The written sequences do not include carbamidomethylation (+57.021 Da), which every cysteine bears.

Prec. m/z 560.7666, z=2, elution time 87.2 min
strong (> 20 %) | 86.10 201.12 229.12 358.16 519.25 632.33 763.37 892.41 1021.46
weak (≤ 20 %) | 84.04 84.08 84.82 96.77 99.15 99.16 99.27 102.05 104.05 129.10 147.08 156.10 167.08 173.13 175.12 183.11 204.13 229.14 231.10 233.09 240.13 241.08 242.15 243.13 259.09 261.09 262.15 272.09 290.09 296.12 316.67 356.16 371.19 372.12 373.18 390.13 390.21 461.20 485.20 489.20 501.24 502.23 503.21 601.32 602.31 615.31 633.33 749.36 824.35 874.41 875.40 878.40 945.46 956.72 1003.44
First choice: not identified
Precursor neutral mass: 1119.519 Da

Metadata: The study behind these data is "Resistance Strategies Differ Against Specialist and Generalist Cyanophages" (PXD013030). Sample conditions: organism: Synechococcus; treatment: cyanophage infection. Digestion of the proteins employed trypsin. MS/MS on Q Exactive, fragmentation by HCD.